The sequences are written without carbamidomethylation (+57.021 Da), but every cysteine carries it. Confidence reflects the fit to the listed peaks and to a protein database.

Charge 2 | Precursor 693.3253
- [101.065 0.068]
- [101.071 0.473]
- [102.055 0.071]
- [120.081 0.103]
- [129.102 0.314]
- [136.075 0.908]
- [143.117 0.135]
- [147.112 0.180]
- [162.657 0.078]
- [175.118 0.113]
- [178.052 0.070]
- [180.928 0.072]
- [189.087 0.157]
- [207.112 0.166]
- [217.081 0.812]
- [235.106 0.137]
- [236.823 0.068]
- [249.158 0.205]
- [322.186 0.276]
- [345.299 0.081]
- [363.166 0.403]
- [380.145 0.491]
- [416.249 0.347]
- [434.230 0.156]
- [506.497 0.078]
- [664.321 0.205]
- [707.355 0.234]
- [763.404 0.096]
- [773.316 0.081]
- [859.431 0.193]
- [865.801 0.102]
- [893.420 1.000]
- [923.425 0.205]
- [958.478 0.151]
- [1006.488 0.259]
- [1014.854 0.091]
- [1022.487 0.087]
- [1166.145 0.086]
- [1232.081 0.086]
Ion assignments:
mz,ion
893.420,y9
136.075,imm Y
217.081,b2
380.145,b3
129.102,y1-H2O
707.355,y7
147.112,y1
189.087,a2
102.055,imm E
Candidates, best first:
- SEYLGESSVSAEK (near certain, 99%)
Modified residues: none
Elemental formula: C58H92N14O25
Error: +0.2 ppm
Explained intensity: 47%
Backbone bonds with an ion: 5 of 12
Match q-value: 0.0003
Neutral mass: 1384.636 Da
Order taken from the database: S1-E2, G5-E6, S7-E12

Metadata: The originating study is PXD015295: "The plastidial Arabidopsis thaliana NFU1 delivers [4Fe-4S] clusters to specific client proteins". The sample derives from Arabidopsis thaliana. The sample: material: seedlings; time: 14 days; extract: anti-GFP co-immunoprecipitate. Protein cleavage by trypsin. The instrument in this experiment was Q Exactive. Fragment m/z values are singly charged equivalents where a charge could be assigned, and as recorded otherwise.